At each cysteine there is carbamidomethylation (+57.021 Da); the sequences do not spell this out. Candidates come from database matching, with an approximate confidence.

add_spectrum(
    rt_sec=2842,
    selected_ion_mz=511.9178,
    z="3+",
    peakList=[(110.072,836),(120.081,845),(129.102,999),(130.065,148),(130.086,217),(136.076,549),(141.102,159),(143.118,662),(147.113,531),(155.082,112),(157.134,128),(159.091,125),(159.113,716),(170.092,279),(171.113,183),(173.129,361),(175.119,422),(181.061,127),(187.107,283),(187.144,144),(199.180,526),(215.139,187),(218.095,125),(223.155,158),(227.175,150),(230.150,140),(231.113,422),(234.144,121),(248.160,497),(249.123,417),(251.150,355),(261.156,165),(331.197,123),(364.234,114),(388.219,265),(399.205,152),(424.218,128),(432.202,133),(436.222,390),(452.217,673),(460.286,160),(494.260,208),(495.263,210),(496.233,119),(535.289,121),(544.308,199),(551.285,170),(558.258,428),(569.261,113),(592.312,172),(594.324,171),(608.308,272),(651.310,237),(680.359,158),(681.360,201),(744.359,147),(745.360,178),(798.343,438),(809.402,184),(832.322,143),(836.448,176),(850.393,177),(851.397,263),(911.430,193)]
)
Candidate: NMLHITDTGVGM[Oxidation]TK
Posterior probability: 85%
Could also be: none
Modifications: oxidation on M12 | Formula: C63H108N18O22S2 | Calculated mass: 1532.7327 Da | Error: -0.7 ppm | Intensity explained: 29% | Bond coverage: 6 of 13 | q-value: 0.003 | Neutral mass: 1532.732 Da
Ions assigned:
110.072 Imm-H
129.102 y1-H2O
130.086 y1-NH3
147.113 y1
218.095 a2
230.150 y2-H2O
248.160 y2
331.197 y3-CH4SO
388.219 y4-CH4SO
452.217 y4
496.233 b4
544.308 y6-CH4SO
551.285 y5
608.308 y6

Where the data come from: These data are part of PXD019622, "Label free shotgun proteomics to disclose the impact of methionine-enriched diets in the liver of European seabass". Species sampled: Dicentrarchus labrax. Recorded for this sample: material: liver; time: 85 days of feeding. enzyme=trypsin. Analysis was carried out on Q Exactive.